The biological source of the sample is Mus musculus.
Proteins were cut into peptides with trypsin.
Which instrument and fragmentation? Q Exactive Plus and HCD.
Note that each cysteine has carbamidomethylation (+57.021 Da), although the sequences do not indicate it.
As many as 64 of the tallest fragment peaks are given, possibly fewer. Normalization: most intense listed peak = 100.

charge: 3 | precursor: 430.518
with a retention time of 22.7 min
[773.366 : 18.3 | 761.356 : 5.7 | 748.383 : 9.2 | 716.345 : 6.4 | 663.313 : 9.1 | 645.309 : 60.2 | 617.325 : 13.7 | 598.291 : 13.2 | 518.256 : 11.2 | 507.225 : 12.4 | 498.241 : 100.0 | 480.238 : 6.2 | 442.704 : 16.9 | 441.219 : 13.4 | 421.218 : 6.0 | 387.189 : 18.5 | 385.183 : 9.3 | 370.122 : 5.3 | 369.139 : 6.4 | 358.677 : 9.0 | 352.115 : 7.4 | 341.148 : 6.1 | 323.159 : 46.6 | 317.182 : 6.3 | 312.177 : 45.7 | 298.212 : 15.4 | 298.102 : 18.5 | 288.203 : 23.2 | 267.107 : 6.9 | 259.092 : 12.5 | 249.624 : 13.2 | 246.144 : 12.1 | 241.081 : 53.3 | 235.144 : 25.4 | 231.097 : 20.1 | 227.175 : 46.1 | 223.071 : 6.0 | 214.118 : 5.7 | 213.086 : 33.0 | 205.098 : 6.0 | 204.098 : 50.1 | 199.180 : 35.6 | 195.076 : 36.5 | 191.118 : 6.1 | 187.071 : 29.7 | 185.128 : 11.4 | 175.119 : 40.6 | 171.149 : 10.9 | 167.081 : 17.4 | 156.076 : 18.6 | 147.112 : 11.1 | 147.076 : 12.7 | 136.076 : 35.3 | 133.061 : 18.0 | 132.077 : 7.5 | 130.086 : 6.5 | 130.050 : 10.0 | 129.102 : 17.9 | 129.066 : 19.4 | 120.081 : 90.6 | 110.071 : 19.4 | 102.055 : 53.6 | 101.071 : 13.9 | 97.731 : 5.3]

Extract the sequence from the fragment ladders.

The neutral mass is 1288.532 Da for the 3+ precursor at m/z 430.518.

Here is the y series, read from the C-terminus and starting from water plus a proton (19.018):
y1 175.119: +156.101 = R
y2 312.177: +137.058 = H
y3 441.219: +129.042 = E
y4 498.241: +57.022 = G
y5 645.309: +147.068 = F
y6 716.345: +71.036 = A
y7 773.366: +57.021 = G
From the final y ion to the whole peptide (MH+): 516.17 = a gap (residues unknown)

From these steps alone: <gap 516.17>GAFGEHR.

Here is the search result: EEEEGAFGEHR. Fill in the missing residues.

516.17 = EEEE (calculated 516.170)
Peptide mass: 1288.532 Da (calculated).

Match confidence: 99%
Ion assignments:
- 175.12: y(1)
- 312.18: y(2)
- 441.22: y(3)
- 498.24: y(4)
- 249.62: y(4)^2
- 645.31: y(5)
- 323.16: y(5)^2
- 716.35: y(6)
- 358.68: y(6)^2
- 773.37: y(7)
- 387.19: y(7)^2
- 259.09: b(2)
- 442.70: y(8)-H2O^2
- 507.23: y(9)-H2O^2
- 241.08: b(2)-H2O
- 370.12: b(3)-H2O
- 102.06: a(1)
- 231.10: a(2)
- 101.07: int GA-CO
- 129.07: int GA
- 187.07: int EG
- 205.10: int FG
- 267.11: int EH
- 110.07: Imm-H
- 120.08: Imm-F